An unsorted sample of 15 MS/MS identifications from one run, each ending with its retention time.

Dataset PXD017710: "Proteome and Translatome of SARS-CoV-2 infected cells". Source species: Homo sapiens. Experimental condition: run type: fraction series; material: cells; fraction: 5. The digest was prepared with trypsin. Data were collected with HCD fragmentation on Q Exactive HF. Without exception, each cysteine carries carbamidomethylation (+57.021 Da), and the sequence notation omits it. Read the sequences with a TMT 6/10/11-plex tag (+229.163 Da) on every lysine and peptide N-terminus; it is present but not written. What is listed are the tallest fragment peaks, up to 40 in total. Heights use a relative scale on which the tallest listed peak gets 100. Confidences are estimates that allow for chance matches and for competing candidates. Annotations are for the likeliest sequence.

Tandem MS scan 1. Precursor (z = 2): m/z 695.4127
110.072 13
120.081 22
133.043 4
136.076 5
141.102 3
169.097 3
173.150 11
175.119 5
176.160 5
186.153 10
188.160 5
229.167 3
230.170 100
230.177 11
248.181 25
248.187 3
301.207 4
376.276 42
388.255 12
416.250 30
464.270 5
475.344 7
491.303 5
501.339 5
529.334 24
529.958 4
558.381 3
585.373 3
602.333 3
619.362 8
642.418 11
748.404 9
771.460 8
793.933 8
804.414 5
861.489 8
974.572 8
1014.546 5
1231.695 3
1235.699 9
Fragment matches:
mz,ion
230.170,cleaved tag
376.276,y1
388.255,a1
416.250,b1
491.303,y2
501.339,a2
529.334,b2
602.333,y3-NH3
619.362,y3
642.418,b3
748.404,y4
771.460,b4
861.489,y5
974.572,y6
1014.546,b6
Peptide candidates:
#1 WLIEQDK (high)
Recorded at 79.4 min

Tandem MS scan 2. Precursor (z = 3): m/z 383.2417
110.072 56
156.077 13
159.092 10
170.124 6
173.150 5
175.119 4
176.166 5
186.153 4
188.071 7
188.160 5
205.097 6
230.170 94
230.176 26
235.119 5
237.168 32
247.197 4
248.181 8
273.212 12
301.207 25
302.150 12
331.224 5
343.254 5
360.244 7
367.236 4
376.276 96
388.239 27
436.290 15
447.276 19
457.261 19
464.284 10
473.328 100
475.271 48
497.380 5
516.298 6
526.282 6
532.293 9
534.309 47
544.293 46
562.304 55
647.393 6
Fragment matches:
mz,ion
230.170,cleaved tag
237.168,y2++
273.212,a1
301.207,b1
360.244,a2
376.276,y1
388.239,b2
447.276,a3
457.261,b3-H2O
473.328,y2
475.271,b3
534.309,a4
544.293,b4-H2O
562.304,b4
Peptide candidates:
#1 ASSSLPK (high)
Recorded at 29.0 min

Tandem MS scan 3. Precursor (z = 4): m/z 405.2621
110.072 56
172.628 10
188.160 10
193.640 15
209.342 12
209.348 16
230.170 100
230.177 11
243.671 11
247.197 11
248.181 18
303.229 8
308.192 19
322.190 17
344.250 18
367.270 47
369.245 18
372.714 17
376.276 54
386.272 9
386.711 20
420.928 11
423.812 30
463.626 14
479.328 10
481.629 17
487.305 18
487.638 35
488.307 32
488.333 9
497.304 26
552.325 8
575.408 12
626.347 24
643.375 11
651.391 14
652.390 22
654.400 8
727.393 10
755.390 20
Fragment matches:
mz,ion
193.640,b1++
230.170,cleaved tag
322.190,b3++
367.270,y2++
376.276,y1
386.272,b1
386.711,b4++
423.812,y3++
479.328,y4-H2O++
488.333,y4++
497.304,b2-NH3
626.347,b3-NH3
643.375,b3
755.390,b4-NH3
Peptide candidates:
#1 RQEEIKK (high)
Recorded at 14.6 min

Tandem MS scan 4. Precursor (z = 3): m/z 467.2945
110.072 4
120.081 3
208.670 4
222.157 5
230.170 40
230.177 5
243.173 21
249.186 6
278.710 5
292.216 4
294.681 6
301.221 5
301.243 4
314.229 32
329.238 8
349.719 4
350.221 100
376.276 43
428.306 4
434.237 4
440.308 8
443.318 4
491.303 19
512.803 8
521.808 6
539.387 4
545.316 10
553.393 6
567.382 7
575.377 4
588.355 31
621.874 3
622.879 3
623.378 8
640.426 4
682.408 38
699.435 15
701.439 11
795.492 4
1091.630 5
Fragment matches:
mz,ion
230.170,cleaved tag
243.173,b2++
294.681,y3++
301.243,a1
329.238,b1
350.221,b4++
376.276,y1
491.303,y2
512.803,b7++
567.382,b3-NH3
588.355,y3
682.408,b4-NH3
699.435,b4
701.439,y4
795.492,b5-NH3
Peptide candidates:
#1 VRVDLPDK (high)
Recorded at 54.5 min

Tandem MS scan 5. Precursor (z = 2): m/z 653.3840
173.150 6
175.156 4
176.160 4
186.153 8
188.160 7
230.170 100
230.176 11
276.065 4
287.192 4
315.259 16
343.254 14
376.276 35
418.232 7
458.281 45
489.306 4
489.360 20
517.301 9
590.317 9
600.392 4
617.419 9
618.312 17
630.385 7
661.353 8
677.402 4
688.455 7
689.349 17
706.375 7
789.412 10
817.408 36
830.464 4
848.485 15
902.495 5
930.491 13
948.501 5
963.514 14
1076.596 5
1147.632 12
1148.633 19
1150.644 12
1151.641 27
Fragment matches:
mz,ion
230.170,cleaved tag
276.065,int(DC)
315.259,a1
343.254,b1
376.276,y1
458.281,b2
489.360,y2
590.317,a3
600.392,y3-NH3
617.419,y3
618.312,b3
661.353,a4
688.455,y4
689.349,b4
789.412,a5
817.408,b5
848.485,y5
902.495,a6
930.491,b6
963.514,y6
Peptide candidates:
#1 LDCAQLK (high)
Likely interfering peptide: GMVIAETK [z=2] - b2 418.232, b3 517.301, b4 630.385, y4 677.402, b6 830.464
Recorded at 52.5 min

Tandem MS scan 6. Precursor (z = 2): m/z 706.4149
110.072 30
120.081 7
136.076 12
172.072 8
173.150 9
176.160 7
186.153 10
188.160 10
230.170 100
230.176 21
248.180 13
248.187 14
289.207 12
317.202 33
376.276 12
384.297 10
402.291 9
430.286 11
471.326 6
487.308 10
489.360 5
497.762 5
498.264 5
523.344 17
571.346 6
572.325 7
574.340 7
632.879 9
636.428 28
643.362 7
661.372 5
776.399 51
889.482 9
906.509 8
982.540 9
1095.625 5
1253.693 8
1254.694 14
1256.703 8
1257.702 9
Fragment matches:
mz,ion
120.081,imm. F
230.170,cleaved tag
289.207,a1
317.202,b1
402.291,a2
430.286,b2
487.308,b3
523.344,y2
574.340,b4
636.428,y3
643.362,b5-H2O
661.372,b5
776.399,b6
889.482,b7
982.540,y7
1095.625,y8
Peptide candidates:
#1 SLGSSDLKF (high)
Recorded at 79.8 min

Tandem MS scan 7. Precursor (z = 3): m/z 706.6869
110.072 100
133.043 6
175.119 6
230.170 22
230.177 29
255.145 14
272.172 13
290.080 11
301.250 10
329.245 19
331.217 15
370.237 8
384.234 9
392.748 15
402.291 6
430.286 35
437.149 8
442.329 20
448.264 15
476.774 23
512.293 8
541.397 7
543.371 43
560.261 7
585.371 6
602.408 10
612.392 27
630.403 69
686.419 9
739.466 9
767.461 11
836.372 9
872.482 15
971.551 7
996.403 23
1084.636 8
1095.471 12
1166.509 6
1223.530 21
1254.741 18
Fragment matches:
mz,ion
110.072,imm. H
133.043,imm. C(cam)
175.119,y1
230.170,cleaved tag
255.145,y2-NH3
272.172,y2
290.080,int(CE)
331.217,b1
384.234,b5++
402.291,a2
430.286,b2
437.149,int(CEF)
448.264,b6++
476.774,b7++
512.293,b8++
543.371,b3
560.261,y4
602.408,a4
612.392,b4-H2O
630.403,b4
739.466,a5
767.461,b5
836.372,y6
996.403,y7
1095.471,y8
1166.509,y9
1223.530,y10
Peptide candidates:
#1 TVLSHQGAVCEFCQPR (high)
Recorded at 47.2 min

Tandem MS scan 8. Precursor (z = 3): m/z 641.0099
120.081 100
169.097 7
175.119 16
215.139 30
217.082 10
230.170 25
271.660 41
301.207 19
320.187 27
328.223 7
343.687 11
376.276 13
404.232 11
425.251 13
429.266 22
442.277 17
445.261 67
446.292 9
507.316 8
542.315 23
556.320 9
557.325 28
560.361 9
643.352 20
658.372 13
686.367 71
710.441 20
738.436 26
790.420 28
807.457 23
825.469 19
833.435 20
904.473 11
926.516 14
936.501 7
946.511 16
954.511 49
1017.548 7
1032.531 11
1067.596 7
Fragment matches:
mz,ion
120.081,imm. F
169.097,int(PA)
175.119,y1
230.170,cleaved tag
301.207,b1
425.251,y4-NH3
429.266,b2
442.277,y4
556.320,y5
557.325,b3
643.352,y6
658.372,a4
686.367,b4
790.420,y7
833.435,b5
904.473,b6
946.511,y9
1017.548,y10
1032.531,b8
Peptide candidates:
#1 AQQEFAAGVFSNPAVR (high)
Recorded at 81.7 min

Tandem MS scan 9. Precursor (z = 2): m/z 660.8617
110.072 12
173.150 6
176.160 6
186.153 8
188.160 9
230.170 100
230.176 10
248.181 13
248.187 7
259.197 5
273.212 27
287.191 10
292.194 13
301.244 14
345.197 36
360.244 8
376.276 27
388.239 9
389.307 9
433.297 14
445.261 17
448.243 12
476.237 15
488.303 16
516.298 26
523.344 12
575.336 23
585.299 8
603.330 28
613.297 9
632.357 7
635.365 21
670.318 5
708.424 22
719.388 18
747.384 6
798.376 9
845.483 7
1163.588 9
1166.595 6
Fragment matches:
mz,ion
110.072,imm. H
230.170,cleaved tag
345.197,b1
376.276,y1
448.243,a2
476.237,b2
523.344,y2
585.299,a3
613.297,b3
670.318,b4
708.424,y4
798.376,b5
845.483,y5
Peptide candidates:
#1 DMHGQFK (high)
Recorded at 26.1 min

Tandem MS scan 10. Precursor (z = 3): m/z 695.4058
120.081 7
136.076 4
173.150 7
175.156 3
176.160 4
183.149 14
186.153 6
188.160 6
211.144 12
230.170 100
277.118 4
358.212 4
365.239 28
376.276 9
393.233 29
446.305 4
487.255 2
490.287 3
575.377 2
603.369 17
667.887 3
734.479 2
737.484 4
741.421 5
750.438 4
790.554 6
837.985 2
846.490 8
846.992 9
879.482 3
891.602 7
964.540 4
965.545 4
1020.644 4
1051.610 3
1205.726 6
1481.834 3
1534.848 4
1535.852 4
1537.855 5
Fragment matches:
mz,ion
120.081,imm. F
136.076,imm. Y
183.149,int(PL-CO)
211.144,int(PL)
230.170,cleaved tag
277.118,int(FE)
358.212,int(PLF)
365.239,a1
376.276,y1
393.233,b1
446.305,y4++
487.255,int(PLFE)
490.287,b2
575.377,a3
603.369,b3
667.887,y8++
741.421,y9++
750.438,b4
790.554,y3
837.985,y11-NH3++
846.490,y11++
846.992,y11++ isotope
879.482,b5
891.602,y4
1020.644,y5
1205.726,y7
1481.834,y9
Peptide candidates:
#1 YPLFEGQETGKK (high)
Recorded at 66.9 min

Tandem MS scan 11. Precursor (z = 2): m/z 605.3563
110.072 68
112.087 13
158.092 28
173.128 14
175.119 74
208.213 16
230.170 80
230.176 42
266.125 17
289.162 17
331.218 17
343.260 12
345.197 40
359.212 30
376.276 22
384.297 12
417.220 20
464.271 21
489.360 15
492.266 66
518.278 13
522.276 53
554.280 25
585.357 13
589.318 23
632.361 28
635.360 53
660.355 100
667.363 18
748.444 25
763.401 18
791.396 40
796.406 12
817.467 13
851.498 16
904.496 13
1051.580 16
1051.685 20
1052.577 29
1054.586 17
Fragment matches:
mz,ion
112.087,imm. R-NH3
158.092,y1-NH3
175.119,y1
230.170,cleaved tag
331.218,a1
359.212,b1
522.276,b2
635.360,b3
748.444,b4
817.467,b5-H2O
851.498,y7
904.496,b6-H2O
Peptide candidates:
#1 EYILSSLR (high)
Recorded at 74.2 min

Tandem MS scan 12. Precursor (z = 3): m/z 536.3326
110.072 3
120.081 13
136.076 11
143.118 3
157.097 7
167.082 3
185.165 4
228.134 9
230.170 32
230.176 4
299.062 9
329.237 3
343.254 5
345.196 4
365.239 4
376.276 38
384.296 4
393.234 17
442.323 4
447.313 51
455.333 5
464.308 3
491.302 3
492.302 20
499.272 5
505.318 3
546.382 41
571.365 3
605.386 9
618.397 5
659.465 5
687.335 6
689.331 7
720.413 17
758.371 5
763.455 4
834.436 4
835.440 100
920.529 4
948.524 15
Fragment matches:
mz,ion
136.076,imm. Y
230.170,cleaved tag
365.239,a1
376.276,y1
393.234,b1
447.313,y2
464.308,a2
492.302,b2
546.382,y3
605.386,b3
659.465,y4
720.413,b4
835.440,b5
920.529,a6
948.524,b6
Peptide candidates:
#1 YVLDDLIVAK (high)
Recorded at 119.3 min

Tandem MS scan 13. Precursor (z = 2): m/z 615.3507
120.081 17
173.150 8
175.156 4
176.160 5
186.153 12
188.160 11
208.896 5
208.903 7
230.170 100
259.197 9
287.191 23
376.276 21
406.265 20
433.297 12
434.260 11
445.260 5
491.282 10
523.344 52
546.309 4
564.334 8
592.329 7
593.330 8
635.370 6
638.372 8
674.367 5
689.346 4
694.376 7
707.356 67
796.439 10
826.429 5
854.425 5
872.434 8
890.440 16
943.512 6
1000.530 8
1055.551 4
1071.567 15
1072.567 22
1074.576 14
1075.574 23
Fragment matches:
mz,ion
120.081,imm. F
230.170,cleaved tag
259.197,a1
287.191,b1
376.276,y1
406.265,a2
434.260,b2
491.282,b3
523.344,y2
564.334,a4
592.329,b4
638.372,y3
689.346,b5-H2O
707.356,b5
796.439,y5
826.429,a6
854.425,b6
943.512,y6
Peptide candidates:
#1 GFGTDFK (high)
Recorded at 61.3 min

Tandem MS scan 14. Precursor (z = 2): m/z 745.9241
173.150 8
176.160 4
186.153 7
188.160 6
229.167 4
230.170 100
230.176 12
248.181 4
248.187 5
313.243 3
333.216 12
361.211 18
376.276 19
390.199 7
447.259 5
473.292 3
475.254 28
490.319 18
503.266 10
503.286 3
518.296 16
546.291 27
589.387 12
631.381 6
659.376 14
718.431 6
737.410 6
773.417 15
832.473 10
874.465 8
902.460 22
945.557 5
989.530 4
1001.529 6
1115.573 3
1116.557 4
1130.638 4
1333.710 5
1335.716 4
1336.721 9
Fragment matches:
mz,ion
230.170,cleaved tag
333.216,a1
361.211,b1
376.276,y1
447.259,a2
473.292,y2-NH3
475.254,b2
490.319,y2
518.296,a3
546.291,b3
589.387,y3
631.381,a4
659.376,b4
718.431,y4
737.410,p-NH3++
773.417,b5
832.473,y5
874.465,a6
902.460,b6
945.557,y6
1001.529,b7
1115.573,b8
1130.638,y8
Peptide candidates:
#1 MNALNEVNK (high)
Recorded at 56.7 min

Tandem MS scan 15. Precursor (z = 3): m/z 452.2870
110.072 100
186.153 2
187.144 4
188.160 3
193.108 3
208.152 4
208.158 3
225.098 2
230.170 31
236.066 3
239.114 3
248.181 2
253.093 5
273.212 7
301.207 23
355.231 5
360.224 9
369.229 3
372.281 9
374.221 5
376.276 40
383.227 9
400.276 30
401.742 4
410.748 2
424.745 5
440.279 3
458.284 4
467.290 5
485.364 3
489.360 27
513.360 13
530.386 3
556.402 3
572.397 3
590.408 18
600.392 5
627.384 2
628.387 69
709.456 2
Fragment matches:
mz,ion
110.072,imm. H
225.098,int(DH-CO)
230.170,cleaved tag
239.114,int(HT)
253.093,int(DH)
273.212,a1
301.207,b1
355.231,y4-H2O++
372.281,a2
374.221,b5-H2O++
376.276,y1
383.227,b5++
400.276,b2
424.745,b6-H2O++
485.364,a3
489.360,y2
513.360,b3
572.397,y3-H2O
590.408,y3
600.392,a4
628.387,b4
709.456,y4-H2O
Peptide candidates:
#1 AVIDHTIK (high)
Recorded at 39.8 min